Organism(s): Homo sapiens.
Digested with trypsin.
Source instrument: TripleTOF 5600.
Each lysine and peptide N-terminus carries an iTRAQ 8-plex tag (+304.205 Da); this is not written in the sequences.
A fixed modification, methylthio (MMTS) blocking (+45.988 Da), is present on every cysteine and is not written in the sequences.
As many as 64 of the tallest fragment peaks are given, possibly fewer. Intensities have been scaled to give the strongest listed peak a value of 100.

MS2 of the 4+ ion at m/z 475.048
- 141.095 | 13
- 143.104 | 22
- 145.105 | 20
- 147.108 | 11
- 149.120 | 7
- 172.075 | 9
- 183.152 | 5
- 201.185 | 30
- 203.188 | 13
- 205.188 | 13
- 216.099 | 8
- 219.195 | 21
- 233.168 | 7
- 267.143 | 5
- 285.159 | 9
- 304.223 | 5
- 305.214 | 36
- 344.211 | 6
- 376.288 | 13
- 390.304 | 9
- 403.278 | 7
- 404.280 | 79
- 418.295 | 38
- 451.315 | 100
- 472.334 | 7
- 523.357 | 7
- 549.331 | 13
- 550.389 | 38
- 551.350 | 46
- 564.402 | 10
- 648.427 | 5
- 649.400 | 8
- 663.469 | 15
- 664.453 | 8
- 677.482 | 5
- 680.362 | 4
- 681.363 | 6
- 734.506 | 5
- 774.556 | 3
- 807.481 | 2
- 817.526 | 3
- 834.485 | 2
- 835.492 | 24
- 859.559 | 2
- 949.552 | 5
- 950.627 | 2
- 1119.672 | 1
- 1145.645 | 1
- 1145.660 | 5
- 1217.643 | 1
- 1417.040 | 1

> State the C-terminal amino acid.
K = lysine.

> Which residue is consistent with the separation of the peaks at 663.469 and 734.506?
Observed difference: 71.037. Matching residue: alanine (A). Residue mass: 71.037.

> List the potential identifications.
VFIGNLNTALVK
Chance of being right: 95%

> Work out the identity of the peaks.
{"NT internal": 216.099, "intact tag": 305.214, "a1": 376.288, "b1": 404.280, "y1": 451.315, "a2": 523.357, "y2": 550.389, "b2": 551.350, "y3": 663.469, "y4": 734.506, "b5": 835.492, "b8-H2O": 1145.660}

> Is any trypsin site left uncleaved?
None were missed.

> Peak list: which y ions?
y1, y2, y3 and y4.